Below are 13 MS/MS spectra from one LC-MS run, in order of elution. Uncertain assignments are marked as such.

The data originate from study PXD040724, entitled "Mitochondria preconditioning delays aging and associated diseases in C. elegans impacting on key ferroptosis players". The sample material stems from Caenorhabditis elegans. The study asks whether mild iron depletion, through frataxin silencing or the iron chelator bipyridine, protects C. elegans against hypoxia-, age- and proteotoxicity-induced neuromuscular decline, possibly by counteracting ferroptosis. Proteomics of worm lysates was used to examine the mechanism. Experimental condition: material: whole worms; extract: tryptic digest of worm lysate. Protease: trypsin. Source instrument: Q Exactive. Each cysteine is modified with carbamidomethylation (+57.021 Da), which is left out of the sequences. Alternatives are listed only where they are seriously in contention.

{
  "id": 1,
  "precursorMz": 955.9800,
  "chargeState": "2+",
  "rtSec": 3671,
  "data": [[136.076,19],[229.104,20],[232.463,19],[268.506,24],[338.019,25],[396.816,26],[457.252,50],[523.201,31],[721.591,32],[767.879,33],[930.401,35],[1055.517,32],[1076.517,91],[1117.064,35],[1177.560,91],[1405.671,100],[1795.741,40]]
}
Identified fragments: 457.25 = y4+; 1076.52 = y10+; 1177.56 = y11+ +T; 1405.67 = y13+ +EV; 767.88 = b14-NH3++; 136.08 = imm Y
Peptide matches:
- LTYKEVTGQEYAAPNAR	90%
Theoretical neutral mass: 1909.9534 Da
Precursor neutral mass: 1909.945 Da

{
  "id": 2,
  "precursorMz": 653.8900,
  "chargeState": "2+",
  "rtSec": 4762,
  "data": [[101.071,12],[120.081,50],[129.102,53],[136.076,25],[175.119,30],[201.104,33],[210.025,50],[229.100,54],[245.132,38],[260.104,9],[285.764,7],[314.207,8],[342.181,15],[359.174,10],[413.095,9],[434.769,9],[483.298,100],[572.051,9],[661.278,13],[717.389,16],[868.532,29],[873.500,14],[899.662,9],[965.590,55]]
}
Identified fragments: 175.12 = y1+ +R; 868.53 = y8+; 434.77 = y8++; 965.59 = y9+ +P; 483.30 = y9++; 229.10 = b2+ +PM; 342.18 = b3+ +L; 201.10 = a2+; 245.13 = internal-ML
Peptide matches:
- PMLPPVANALKR	90%
Theoretical neutral mass: 1305.7591 Da
Precursor neutral mass: 1305.765 Da

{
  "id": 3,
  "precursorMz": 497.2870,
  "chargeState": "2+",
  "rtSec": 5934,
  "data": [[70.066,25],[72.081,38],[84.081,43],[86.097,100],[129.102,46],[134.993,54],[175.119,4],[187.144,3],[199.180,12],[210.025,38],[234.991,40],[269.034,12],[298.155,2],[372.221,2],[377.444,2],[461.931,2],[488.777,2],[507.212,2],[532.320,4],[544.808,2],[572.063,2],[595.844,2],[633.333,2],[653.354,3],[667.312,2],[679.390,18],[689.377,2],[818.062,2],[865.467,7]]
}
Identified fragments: 175.12 = y1+ +R; 532.32 = y4+ +FLP; 679.39 = y5+ +F; 865.47 = y6+ +W; 298.16 = b2-NH3+; 488.78 = precursor-NH3++; 70.07 = imm P; 84.08 = imm K-NH3; 86.10 = imm L/I
Peptide matches:
- KWFFLPR	99%
Theoretical neutral mass: 992.5596 Da
Precursor neutral mass: 992.559 Da

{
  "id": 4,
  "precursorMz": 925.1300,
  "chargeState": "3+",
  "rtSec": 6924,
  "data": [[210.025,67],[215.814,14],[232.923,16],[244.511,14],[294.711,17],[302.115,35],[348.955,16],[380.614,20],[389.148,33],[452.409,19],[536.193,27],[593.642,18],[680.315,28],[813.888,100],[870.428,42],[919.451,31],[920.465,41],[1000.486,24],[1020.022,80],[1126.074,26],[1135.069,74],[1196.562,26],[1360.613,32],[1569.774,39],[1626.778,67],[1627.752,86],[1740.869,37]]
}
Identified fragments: 919.45 = y8+; 1196.56 = y10+ +NY; 680.32 = y11++ +Y; 1569.77 = y13+ +PI; 1626.78 = y14+ +G; 813.89 = y14++; 870.43 = y15++ +I; 1020.02 = y18++ +SLV; 1126.07 = y20-NH3++; 302.12 = b3-H2O+; 389.15 = b4-H2O+
Peptide matches:
- STMSVQTSLVIGPIYNYGSEDQKQK	90%
Theoretical neutral mass: 2772.3640 Da
Precursor neutral mass: 2772.368 Da

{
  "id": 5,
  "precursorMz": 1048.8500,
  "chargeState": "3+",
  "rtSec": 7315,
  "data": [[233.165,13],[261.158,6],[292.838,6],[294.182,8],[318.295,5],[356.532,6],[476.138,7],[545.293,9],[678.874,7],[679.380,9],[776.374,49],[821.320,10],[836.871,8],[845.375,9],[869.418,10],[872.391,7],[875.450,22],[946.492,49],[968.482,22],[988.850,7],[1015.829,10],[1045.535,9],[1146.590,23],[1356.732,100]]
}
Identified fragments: 545.29 = y5+; 776.37 = y8+ +GSS; 875.45 = y9+ +V; 946.49 = y10+ +A; 1045.54 = y11+ +V; 1146.59 = y12+ +T; 1356.73 = y14+ +PI; 678.87 = y14++; 261.16 = b2+ +FI; 821.32 = b8+; 845.38 = b15++; 836.87 = b15-NH3++; 233.17 = a2+; 679.38 = y14++ isotope
Peptide matches:
- FISDGGEDPKNSQWQVPITVAVGSSPSDVK	90%
Theoretical neutral mass: 3143.5411 Da
Precursor neutral mass: 3143.528 Da

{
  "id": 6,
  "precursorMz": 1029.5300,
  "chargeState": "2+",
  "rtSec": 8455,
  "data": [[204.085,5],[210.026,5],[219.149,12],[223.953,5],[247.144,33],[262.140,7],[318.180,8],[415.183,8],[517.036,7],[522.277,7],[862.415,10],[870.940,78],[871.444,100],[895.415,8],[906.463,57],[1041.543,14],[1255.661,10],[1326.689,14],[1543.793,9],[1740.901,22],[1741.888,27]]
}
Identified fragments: 262.14 = y2+ +DK; 1041.54 = y8+; 1255.66 = y10+ +TI; 1326.69 = y11+ +A; 1740.90 = y15+; 870.94 = y15++; 906.46 = y16++ +A; 247.14 = b2+ +VF; 318.18 = b3+ +A; 862.42 = y15-NH3++; 219.15 = a2+; 415.18 = internal-PTTD; 871.44 = y15++ isotope
Peptide matches:
- VFAPTTDATITFRDFLDK	90%
Theoretical neutral mass: 2057.0470 Da
Precursor neutral mass: 2057.045 Da

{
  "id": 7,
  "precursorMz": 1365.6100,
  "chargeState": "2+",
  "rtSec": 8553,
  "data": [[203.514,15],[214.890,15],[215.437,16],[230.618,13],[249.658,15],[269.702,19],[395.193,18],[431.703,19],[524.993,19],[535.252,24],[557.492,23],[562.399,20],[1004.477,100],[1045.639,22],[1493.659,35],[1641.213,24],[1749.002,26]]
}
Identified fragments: 535.25 = y4+; 1004.48 = y9+; 1493.66 = y12+ +YYY
Peptide matches:
- IVDEMCVNYIYYYPASDVEVCK	60%
Precursor neutral mass: 2729.205 Da

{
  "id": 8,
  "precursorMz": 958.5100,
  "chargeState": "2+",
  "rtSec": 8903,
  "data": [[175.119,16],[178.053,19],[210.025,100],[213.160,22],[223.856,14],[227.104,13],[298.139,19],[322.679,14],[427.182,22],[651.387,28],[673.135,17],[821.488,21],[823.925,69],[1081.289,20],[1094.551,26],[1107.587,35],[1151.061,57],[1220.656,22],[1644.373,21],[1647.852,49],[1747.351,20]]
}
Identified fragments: 175.12 = y1+ +R; 651.39 = y5+; 821.49 = y7+ +GI; 1107.59 = y10+ +NGD; 1220.66 = y11+ +L; 823.93 = y15++; 298.14 = internal-PEA; 427.18 = internal-PEAE
Peptide matches:
- GLVPEAELNGDGISYILR	90%
Theoretical neutral mass: 1915.0051 Da
Precursor neutral mass: 1915.005 Da

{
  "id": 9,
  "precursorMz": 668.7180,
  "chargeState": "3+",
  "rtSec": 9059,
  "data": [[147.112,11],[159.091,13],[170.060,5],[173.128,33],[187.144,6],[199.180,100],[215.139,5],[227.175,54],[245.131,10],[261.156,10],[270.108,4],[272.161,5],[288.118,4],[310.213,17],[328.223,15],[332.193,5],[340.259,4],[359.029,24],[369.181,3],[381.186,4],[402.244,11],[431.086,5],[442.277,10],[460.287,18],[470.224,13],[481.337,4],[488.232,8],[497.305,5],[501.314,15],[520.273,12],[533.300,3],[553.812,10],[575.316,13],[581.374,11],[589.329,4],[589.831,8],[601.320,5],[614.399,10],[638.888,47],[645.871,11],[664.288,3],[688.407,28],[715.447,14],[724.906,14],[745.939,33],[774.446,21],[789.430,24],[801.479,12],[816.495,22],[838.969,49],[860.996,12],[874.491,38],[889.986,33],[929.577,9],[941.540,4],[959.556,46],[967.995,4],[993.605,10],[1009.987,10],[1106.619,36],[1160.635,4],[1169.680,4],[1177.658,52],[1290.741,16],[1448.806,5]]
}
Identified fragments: 147.11 = y1+ +K; 261.16 = y2+ +N; 332.19 = y3+ +A; 460.29 = y4+ +K; 575.32 = y5+ +D; 688.41 = y6+ +L; 801.48 = y7+ +L; 959.56 = y9+ +GT; 1106.62 = y10+ +F; 553.81 = y10++; 1177.66 = y11+ +A; 589.33 = y11++; 1290.74 = y12+ +I; 645.87 = y12++; 1448.81 = y14+ +SA; 724.91 = y14++; 789.43 = y15++ +E; 838.97 = y16++ +V; 227.18 = b2+ +LL; 328.22 = b3+ +T; 442.28 = y4-H2O+; 941.54 = y9-H2O+; 1160.64 = y11-NH3+; 310.21 = b3-H2O+; 199.18 = a2+; 187.14 = internal-LT-CO; 215.14 = internal-LT; 270.11 = internal-ESA-H2O; 272.16 = internal-SAI; 288.12 = internal-ESA
Peptide matches:
- LLTVESAIAFGTLLDKANK	99%
Theoretical neutral mass: 2003.1303 Da
Precursor neutral mass: 2003.132 Da

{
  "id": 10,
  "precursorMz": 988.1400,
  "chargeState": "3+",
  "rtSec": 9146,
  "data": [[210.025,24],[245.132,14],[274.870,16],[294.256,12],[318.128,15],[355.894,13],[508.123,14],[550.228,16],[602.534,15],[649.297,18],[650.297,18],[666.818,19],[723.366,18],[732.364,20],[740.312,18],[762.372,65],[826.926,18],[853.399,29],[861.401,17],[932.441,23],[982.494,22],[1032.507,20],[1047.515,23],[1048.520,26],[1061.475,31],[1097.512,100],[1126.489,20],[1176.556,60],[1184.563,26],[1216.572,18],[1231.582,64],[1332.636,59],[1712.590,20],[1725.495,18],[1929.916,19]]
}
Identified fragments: 732.36 = y5+; 861.40 = y6+ +E; 932.44 = y7+ +A; 1061.48 = y8+ +E; 1231.58 = y10+ +GL; 1332.64 = y11+ +T; 666.82 = y11++; 723.37 = y12++ +I; 740.31 = b7+; 853.40 = b8+ +I; 1184.56 = b22++; 318.13 = y2-NH3+
Peptide matches:
- AACQTAHIFTTVSEITGLEAEHFLCR	90%
Theoretical neutral mass: 2961.4113 Da
Precursor neutral mass: 2961.398 Da

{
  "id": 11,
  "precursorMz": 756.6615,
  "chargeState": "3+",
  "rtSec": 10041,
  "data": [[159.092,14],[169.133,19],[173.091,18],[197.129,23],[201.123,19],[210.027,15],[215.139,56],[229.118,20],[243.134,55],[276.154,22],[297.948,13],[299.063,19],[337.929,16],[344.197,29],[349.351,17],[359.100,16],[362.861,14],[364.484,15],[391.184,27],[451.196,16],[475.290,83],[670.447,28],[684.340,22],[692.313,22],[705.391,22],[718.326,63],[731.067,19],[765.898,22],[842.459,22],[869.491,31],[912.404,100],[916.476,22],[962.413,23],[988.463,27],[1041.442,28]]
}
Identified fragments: 276.15 = y2+ +EK; 391.18 = y3+ +D; 692.31 = y6+ +DSV; 912.40 = y8+ +GY; 1041.44 = y9+ +E; 173.09 = b2+ +TA
Peptide matches:
- TAFSYFYEAFEGYDSVDEK	90%
Theoretical neutral mass: 2266.9583 Da
Precursor neutral mass: 2266.963 Da

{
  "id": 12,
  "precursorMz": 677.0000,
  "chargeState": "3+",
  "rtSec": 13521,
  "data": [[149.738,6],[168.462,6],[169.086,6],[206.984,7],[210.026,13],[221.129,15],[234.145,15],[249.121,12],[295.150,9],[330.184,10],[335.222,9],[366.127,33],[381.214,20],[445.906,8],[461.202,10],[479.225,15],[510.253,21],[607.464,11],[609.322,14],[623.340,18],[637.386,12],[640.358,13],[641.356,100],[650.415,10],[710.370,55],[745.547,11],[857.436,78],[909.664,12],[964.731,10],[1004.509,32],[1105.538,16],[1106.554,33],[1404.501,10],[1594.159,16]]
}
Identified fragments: 234.15 = y2+ +SK; 381.21 = y3+ +F; 510.25 = y4+ +E; 609.32 = y5+ +V; 710.37 = y6+ +T; 857.44 = y7+ +F; 1004.51 = y8+ +F; 1105.54 = y9+ +T; 366.13 = b3+ +SDY; 461.20 = b4-H2O+; 221.13 = internal-TF-CO; 249.12 = internal-TF
Peptide matches:
- SDYIQAFVTFFTVEFSK	99%
Theoretical neutral mass: 2027.9880 Da
Precursor neutral mass: 2027.978 Da

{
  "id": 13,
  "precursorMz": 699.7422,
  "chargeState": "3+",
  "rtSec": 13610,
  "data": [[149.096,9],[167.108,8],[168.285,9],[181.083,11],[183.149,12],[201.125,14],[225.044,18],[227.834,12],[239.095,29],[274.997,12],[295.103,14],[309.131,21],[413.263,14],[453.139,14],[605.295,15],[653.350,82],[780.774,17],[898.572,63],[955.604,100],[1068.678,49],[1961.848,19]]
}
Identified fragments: 898.57 = y8+; 955.60 = y9+ +G; 1068.68 = y10+ +L
Peptide matches:
- SMQAGALIGSILGPLTVLLSR	60%
Precursor neutral mass: 2096.205 Da